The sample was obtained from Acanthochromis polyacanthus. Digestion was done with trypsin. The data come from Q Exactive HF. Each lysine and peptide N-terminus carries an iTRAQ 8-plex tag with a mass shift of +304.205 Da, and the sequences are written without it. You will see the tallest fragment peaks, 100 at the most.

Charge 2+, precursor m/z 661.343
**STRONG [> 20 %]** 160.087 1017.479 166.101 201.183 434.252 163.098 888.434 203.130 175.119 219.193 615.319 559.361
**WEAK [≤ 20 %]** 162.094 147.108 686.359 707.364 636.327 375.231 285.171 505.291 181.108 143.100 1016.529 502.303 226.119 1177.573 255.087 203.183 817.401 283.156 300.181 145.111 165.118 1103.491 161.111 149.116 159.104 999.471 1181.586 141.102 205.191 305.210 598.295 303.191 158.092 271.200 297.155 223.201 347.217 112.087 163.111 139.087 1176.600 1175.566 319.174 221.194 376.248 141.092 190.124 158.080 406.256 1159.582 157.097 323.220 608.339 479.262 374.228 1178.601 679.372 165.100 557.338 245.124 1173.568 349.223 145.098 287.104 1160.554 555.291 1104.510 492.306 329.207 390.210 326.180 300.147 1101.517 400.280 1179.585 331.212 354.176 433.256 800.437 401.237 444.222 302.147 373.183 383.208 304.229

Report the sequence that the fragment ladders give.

The neutral mass of the precursor (m/z 661.343, 2+) is 1320.671 Da.

y ladder from the C-terminus, baseline water + proton = 19.018:
y1 175.119: +156.101 = R
y3 319.174: +144.055 = a gap, perhaps G + S
y4 390.210: +71.036 = A
y6 615.319: +225.109 = a gap, perhaps P + Q
y7 686.359: +71.040 = A
y8 817.401: +131.042 = M
y9 888.434: +71.033 = A
Last y ion to MH+: 433.24 = E with the terminal +304.21

In the b series, reading runs from the N-terminus and begins at a proton (1.007):
b1 434.252: +433.245 = E with the terminal +304.21
b2 505.291: +71.039 = A
b3 636.327: +131.036 = M
b4 707.364: +71.037 = A

Partial sequence: EAMA{225.109}A{144.055}R.

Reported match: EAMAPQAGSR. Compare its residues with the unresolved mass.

Gap 225.109 -> PQ (225.111)
Gap 144.055 -> GS (144.053)
Whole peptide: calculated 1320.676 Da, measured 1320.671.

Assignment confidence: 0.99
Fragment matches: R-NH3 immonium 112.087, y(1)-NH3 158.092, y(1) 175.119, y(2)-NH3 245.124, APQ internal 297.155, y(3)-NH3 302.147, whole tag 305.210, y(3) 319.174, PQAG internal 354.176, y(4)-NH3 373.183, y(4) 390.210, a(1) 406.256, b(1) 434.252, b(2) 505.291, y(6)-NH3 598.295, a(3) 608.339, y(6) 615.319, b(3) 636.327, a(4) 679.372, y(7) 686.359, b(4) 707.364, y(8) 817.401, y(9) 888.434